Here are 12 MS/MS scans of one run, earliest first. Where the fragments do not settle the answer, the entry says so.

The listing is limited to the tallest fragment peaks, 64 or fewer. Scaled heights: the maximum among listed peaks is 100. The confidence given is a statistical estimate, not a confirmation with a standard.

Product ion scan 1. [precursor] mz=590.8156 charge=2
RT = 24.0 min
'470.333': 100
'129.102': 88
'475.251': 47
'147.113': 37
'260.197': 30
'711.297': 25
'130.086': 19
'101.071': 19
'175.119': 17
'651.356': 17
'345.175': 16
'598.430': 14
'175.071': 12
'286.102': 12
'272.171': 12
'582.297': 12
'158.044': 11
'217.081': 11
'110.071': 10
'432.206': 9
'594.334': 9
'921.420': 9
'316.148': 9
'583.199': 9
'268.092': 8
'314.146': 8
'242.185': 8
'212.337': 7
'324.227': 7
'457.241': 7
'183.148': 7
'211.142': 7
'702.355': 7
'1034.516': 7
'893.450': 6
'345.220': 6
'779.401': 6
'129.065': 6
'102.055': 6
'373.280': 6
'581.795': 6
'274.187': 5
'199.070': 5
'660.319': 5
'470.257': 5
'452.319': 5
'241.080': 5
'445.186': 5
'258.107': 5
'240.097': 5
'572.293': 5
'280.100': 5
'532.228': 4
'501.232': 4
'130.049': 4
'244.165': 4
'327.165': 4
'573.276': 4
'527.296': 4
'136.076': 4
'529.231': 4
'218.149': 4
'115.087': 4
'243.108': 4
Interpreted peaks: {"y1": 147.11, "y2": 260.20, "y3": 373.28, "y4": 470.33, "y5": 598.43, "b3": 345.18, "b4": 432.21, "b5": 583.20, "b6": 711.30, "b8": 921.42, "b9": 1034.52, "y1-H2O": 129.10, "y1-NH3": 130.09, "y2-H2O": 242.19, "y4-H2O": 452.32, "b3-H2O": 327.17, "parent-NH3++": 582.30, "internal PIL": 324.23, "imm E": 102.06}
Peptide matches:
#1 KSESC(+47.98)KPILK (90%)
Calculated mass: 1179.6169 Da; Cleavages seen: 7 of 9

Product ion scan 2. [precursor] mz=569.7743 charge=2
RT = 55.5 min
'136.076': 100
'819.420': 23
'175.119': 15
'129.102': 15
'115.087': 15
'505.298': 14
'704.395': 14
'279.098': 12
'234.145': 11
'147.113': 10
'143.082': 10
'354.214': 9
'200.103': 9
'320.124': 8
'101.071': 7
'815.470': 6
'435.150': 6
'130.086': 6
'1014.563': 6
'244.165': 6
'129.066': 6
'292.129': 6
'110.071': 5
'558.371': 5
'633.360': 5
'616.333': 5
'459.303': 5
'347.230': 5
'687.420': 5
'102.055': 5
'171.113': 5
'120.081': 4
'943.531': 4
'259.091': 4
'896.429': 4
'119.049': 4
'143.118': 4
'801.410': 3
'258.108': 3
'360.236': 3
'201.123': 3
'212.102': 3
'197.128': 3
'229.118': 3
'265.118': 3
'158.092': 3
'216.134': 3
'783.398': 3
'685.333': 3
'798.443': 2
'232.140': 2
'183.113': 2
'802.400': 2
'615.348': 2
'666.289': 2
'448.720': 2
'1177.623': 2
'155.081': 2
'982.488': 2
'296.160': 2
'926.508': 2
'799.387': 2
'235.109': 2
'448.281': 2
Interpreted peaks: {"y1": 147.11, "y2": 234.15, "y3": 347.23, "y4": 448.28, "y5": 505.30, "y6": 633.36, "y7": 704.40, "y8": 819.42, "y9": 982.49, "b3": 320.12, "b4": 435.15, "y1-H2O": 129.10, "y1-NH3": 130.09, "y2-H2O": 216.13, "y6-H2O": 615.35, "y6-NH3": 616.33, "y8-H2O": 801.41, "y8-NH3": 802.40, "a2": 129.07, "a3": 292.13, "internal LS-H2O": 183.11, "internal AQ": 200.10, "internal LS": 201.12, "internal AY": 235.11, "internal YD": 279.10, "imm Q": 101.07, "imm Y": 136.08}
Peptide matches:
#1 (+27.99)-GAYDAQGTLSK (85%)
Calculated mass: 1137.5302 Da; Cleavages seen: 9 of 10

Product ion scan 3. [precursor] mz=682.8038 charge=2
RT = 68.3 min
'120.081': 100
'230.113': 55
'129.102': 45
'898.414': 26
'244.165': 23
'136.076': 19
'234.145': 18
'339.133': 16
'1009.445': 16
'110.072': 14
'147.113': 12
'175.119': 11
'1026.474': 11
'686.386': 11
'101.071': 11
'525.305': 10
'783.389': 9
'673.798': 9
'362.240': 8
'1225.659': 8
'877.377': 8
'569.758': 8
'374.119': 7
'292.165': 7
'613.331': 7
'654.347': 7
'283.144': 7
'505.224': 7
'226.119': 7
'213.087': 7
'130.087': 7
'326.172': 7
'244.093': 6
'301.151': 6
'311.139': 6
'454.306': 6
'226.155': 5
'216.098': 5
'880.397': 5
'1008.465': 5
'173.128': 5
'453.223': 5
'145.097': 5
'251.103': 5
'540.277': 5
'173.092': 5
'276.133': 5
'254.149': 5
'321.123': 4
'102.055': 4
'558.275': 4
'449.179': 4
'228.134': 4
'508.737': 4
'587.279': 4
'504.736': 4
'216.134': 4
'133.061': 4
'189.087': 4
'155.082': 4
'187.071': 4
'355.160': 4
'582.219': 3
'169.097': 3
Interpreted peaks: {"y1": 147.11, "y2": 234.15, "y3": 362.24, "y4": 525.31, "y5": 654.35, "y6": 783.39, "y7": 898.41, "y8": 1026.47, "y9++": 587.28, "b2": 339.13, "b4": 582.22, "y1-H2O": 129.10, "y1-NH3": 130.09, "y2-H2O": 216.13, "y7-H2O": 880.40, "y8-H2O": 1008.47, "y8-NH3": 1009.45, "y8-H2O++": 504.74, "y8-NH3++": 505.22, "b2-H2O": 321.12, "b3-H2O": 449.18, "a2": 311.14, "parent-H2O++": 673.80, "internal QD-CO": 216.10, "internal QD": 244.09, "internal FQ": 276.13, "internal YK": 292.17, "internal DEE": 374.12, "imm Q": 101.07, "imm E": 102.06, "imm F": 120.08, "imm Y": 136.08}
Peptide matches:
#1 (+27.99)-YFQDEEYKSK (80%)

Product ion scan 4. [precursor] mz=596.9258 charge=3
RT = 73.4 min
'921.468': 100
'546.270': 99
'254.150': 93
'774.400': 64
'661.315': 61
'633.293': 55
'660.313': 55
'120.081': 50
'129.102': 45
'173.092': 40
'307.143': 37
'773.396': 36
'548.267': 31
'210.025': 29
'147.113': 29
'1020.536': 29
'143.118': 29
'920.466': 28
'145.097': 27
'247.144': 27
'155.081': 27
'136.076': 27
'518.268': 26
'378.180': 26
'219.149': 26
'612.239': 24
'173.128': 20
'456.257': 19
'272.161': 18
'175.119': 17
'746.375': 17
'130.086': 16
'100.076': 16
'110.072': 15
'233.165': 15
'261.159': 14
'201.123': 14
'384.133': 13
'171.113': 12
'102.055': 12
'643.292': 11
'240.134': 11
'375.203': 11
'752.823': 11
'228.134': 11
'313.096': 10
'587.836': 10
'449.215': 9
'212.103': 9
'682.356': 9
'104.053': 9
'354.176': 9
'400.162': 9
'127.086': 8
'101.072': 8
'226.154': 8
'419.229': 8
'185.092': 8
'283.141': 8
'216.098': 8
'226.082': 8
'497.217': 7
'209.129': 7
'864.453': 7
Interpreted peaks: {"y1": 175.12, "y4": 518.27, "y5": 633.29, "y6": 746.38, "b2": 313.10, "b3": 384.13, "b4": 497.22, "b5": 612.24, "imm Q": 101.07, "imm E": 102.06, "imm M": 104.05, "imm H": 110.07}
Peptide matches:
#1 (+27.99)-HM(+15.99)ALDMGNEIDTQNR (35%)

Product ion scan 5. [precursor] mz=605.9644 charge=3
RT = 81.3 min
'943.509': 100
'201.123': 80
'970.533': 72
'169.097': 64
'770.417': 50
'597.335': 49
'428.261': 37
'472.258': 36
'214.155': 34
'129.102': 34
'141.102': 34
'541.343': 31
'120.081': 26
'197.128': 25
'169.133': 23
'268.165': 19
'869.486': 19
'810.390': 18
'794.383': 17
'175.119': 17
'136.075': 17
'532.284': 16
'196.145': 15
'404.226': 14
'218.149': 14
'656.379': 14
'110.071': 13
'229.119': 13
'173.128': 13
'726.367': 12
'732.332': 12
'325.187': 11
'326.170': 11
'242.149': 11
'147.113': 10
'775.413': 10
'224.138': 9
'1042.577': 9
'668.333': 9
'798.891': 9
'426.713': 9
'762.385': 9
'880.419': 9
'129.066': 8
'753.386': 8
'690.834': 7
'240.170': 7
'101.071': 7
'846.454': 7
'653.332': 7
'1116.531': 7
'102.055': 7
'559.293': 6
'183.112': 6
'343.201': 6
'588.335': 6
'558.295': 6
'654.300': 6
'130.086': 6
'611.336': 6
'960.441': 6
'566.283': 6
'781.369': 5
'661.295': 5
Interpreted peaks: {"y1": 147.11, "y5": 661.30, "y6": 732.33, "y8": 960.44, "y9": 1116.53, "y13++": 794.38, "b2": 229.12, "y1-H2O": 129.10, "y1-NH3": 130.09, "y6-CH4SO": 668.33, "y13-CH4SO++": 762.39, "a2": 201.12, "imm E": 102.06, "imm H": 110.07}
Peptide matches:
#1 DLDDLKK(+27.99)EVAM(+15.99)TEHK (35%)

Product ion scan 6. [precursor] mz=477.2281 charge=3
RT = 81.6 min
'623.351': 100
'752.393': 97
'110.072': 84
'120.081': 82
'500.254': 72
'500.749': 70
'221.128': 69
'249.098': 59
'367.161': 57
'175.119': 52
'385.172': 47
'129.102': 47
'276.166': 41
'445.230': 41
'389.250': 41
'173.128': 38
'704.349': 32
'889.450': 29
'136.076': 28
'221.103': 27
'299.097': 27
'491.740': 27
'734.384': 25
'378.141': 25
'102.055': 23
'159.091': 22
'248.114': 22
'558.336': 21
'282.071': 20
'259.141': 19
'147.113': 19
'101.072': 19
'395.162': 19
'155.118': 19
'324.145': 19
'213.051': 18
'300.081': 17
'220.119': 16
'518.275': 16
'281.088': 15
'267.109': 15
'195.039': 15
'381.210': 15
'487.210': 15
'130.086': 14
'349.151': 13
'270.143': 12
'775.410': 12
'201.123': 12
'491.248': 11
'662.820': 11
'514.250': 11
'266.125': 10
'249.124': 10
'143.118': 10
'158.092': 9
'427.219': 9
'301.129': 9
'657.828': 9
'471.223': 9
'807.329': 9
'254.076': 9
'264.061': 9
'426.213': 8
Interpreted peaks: {"y1": 175.12, "y2": 276.17, "y3": 389.25, "y5": 623.35, "y6": 752.39, "y7": 889.45, "y7++": 445.23, "y11++": 657.83, "b2": 213.05, "b3": 300.08, "b7": 807.33, "y1-NH3": 158.09, "y2-NH3": 259.14, "y6-H2O": 734.38, "y8-H2O++": 500.25, "y8-NH3++": 500.75, "b2-H2O": 195.04, "b3-H2O": 282.07, "parent-H2O+++": 471.22, "internal SI-CO": 173.13, "internal SI": 201.12, "internal HE-H2O": 249.10, "internal QH": 266.13, "internal HE": 267.11, "imm Q": 101.07, "imm E": 102.06, "imm H": 110.07, "imm F": 120.08}
Peptide matches:
#1 DN(-17.03)SIQHEFSLTR (65%)
#2 DNSIQ(-17.03)HEFSLTR (5%)
The peaks do not settle the modification site.

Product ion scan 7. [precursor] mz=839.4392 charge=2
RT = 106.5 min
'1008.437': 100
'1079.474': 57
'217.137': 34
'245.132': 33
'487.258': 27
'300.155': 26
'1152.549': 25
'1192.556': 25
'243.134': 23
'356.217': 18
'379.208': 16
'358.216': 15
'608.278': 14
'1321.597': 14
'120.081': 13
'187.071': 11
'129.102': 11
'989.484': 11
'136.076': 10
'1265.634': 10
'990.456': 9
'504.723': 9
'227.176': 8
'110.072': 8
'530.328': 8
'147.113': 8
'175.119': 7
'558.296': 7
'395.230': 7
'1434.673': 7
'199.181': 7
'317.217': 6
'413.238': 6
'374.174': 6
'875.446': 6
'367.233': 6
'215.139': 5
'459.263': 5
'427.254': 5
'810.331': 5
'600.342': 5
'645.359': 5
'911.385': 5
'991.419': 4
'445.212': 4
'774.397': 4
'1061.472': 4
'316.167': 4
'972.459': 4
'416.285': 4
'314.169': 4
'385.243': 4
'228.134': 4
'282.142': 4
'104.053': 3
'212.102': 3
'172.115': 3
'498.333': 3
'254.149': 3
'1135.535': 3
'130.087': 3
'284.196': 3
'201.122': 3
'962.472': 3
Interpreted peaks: {"y1": 147.11, "y3": 317.22, "y4": 416.29, "y5": 530.33, "y6": 645.36, "y7": 774.40, "y8": 875.45, "y9": 989.48, "y10": 1152.55, "y11": 1265.63, "b2": 187.07, "b3": 300.16, "b4": 413.24, "y1-H2O": 129.10, "y1-NH3": 130.09, "y9-NH3": 972.46, "b3-H2O": 282.14, "b4-H2O": 395.23, "a4": 385.24, "internal GLL": 284.20, "imm Y": 136.08}
Peptide matches:
#1 EGLLLYNTEN(+0.98)NVGLK (95%)
Calculated mass: 1676.8621 Da; Cleavages seen: 12 of 14

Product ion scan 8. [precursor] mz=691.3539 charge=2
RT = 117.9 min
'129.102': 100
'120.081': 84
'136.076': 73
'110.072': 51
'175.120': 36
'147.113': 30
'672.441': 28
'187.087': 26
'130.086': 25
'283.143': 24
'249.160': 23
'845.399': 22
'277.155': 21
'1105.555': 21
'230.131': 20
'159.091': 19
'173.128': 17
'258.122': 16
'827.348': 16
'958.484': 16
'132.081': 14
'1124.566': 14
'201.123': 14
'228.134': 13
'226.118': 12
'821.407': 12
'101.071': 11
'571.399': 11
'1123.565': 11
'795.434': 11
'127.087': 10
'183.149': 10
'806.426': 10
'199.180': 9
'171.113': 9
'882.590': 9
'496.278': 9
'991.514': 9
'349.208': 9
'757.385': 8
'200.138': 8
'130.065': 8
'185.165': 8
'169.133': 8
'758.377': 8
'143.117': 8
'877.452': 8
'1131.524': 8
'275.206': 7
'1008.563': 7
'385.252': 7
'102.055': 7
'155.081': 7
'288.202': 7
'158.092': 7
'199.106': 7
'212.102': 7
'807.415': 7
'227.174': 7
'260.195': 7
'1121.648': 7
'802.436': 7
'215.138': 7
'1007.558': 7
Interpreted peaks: {"y1": 175.12, "y3": 385.25, "y6": 758.38, "y7": 845.40, "y8": 958.48, "y9": 1105.56, "b2": 277.16, "y1-NH3": 158.09, "a2": 249.16, "imm E": 102.06, "imm F": 120.08, "imm Y": 136.08}
Peptide matches:
#1 IYFLST(+27.99)EDLPR (70%)
#2 IYFLS(+27.99)TEDLPR (15%)
The peaks do not settle the modification site.

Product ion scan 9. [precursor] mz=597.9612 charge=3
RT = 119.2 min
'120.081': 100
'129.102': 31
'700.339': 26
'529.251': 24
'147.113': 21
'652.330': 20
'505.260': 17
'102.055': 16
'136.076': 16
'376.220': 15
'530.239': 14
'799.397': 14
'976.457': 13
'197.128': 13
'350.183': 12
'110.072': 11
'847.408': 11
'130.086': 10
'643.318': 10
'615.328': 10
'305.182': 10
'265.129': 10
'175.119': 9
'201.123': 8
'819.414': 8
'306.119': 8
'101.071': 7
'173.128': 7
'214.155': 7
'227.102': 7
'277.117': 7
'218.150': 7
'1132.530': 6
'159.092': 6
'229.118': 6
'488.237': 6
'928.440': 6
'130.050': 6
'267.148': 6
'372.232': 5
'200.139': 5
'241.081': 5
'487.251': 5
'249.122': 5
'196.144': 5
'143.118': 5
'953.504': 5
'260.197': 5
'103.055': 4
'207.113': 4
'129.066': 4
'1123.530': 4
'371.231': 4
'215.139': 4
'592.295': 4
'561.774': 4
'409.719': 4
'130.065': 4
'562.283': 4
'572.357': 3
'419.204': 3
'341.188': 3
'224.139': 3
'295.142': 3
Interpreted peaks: none
Peptide matches: not identified

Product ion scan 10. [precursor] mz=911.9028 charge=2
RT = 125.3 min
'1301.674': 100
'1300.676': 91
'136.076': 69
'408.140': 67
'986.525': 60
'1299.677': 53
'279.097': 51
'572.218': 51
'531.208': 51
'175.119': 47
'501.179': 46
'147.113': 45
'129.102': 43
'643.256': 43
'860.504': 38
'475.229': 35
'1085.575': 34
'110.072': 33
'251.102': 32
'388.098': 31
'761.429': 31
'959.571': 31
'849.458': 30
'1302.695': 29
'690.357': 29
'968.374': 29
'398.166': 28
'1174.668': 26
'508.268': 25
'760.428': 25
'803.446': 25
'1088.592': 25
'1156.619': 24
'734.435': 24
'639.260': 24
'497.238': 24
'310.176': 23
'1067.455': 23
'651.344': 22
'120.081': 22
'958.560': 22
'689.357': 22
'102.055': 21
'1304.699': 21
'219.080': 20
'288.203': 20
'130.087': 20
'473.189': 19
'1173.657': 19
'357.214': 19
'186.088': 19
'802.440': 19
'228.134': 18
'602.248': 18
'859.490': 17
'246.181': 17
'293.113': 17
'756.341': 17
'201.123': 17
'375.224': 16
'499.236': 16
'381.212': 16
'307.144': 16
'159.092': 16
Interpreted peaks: {"y1": 175.12, "y3": 508.27, "y5": 734.44, "y6": 849.46, "y7": 986.53, "y8": 1085.58, "y9": 1156.62, "imm H": 110.07, "imm F": 120.08, "imm W": 159.09}
Peptide matches:
#1 (+27.99)-SC(+57.02)GSSC(+57.02)AVHDLIFWR (55%)
#2 SC(+57.02)GS(+27.99)SC(+57.02)AVHDLIFWR (10%)
#3 SC(+57.02)GSS(+27.99)C(+57.02)AVHDLIFWR (10%)
#4 S(+27.99)C(+57.02)GSSC(+57.02)AVHDLIFWR (10%)
The peaks do not settle the modification site.

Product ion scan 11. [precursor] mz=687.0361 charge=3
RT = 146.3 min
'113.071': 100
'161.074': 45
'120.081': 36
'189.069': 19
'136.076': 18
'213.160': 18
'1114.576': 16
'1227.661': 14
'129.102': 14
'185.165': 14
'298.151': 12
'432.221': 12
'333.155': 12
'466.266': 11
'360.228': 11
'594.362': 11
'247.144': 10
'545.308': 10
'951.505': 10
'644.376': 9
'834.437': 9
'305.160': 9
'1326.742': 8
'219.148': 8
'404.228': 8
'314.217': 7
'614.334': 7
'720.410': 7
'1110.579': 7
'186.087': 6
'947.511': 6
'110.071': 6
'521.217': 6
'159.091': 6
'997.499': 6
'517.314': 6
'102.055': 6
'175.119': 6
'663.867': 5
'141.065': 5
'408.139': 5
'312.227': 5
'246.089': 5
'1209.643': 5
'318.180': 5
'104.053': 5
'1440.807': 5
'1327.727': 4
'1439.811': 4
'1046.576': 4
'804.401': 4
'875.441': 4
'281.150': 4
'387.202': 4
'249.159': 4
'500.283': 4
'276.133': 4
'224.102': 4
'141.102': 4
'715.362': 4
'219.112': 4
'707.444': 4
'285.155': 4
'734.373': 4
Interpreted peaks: {"y2": 281.15, "y3": 466.27, "y4": 594.36, "y5": 707.44, "y7": 951.51, "y8": 1114.58, "y9": 1227.66, "y9++": 614.33, "y10++": 663.87, "y11": 1439.81, "y11++": 720.41, "b2": 189.07, "b3": 246.09, "b6": 521.22, "y9-H2O": 1209.64, "b8-H2O": 715.36, "a2": 161.07, "internal GGA": 186.09, "internal GAF": 276.13, "internal VLV": 312.23, "internal AFV": 318.18, "internal GGAF": 333.16, "internal FVL": 360.23, "internal YDE": 408.14, "imm E": 102.06, "imm M": 104.05, "imm F": 120.08, "imm Y": 136.08, "y11 isotope": 1440.81}
Peptide matches:
#1 GMGGAFVLVLYDEIKK(+57.02)YV (85%)
Calculated mass: 2058.0860 Da; Cleavages seen: 12 of 17

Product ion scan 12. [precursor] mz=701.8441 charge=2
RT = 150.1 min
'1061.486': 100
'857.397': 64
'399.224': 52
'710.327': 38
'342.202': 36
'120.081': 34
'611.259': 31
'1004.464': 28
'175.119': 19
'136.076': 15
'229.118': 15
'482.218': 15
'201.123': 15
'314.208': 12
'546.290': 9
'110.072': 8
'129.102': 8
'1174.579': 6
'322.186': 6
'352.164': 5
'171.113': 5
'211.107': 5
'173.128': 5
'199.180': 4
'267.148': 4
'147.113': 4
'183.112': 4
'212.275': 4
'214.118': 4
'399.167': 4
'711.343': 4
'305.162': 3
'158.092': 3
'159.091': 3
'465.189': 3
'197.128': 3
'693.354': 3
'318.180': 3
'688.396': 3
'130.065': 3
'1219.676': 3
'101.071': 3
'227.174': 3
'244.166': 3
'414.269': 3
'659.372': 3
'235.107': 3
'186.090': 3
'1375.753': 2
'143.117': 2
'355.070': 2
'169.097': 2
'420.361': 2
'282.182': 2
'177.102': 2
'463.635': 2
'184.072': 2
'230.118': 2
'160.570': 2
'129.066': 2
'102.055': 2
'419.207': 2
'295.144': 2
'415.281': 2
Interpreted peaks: {"y1": 175.12, "y2": 322.19, "y3": 482.22, "y4": 611.26, "y5": 710.33, "y6": 857.40, "y7": 1004.46, "y8": 1061.49, "y9": 1174.58, "b2": 229.12, "b3": 342.20, "b4": 399.22, "b5": 546.29, "b6": 693.35, "y1-NH3": 158.09, "y2-NH3": 305.16, "y3-NH3": 465.19, "b2-H2O": 211.11, "a2": 201.12, "a3": 314.21, "internal IG-CO": 143.12, "internal IG": 171.11, "internal II-CO": 199.18, "internal II": 227.17, "internal FF-CO": 267.15, "internal FF": 295.14, "internal IGF": 318.18, "internal GFF": 352.16, "imm E": 102.06, "imm F": 120.08}
Peptide matches:
#1 (+27.99)-SIIGFFVEC(+57.02)FR (90%)
Calculated mass: 1401.6751 Da; Cleavages seen: 9 of 10

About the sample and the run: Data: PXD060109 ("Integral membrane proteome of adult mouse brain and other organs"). The sample was taken from Mus musculus. Conditions of this sample: genotype: wild type; material: forebrain; extract: integral membrane fraction (carbonate-extracted); time: adult. Cleaved with trypsin.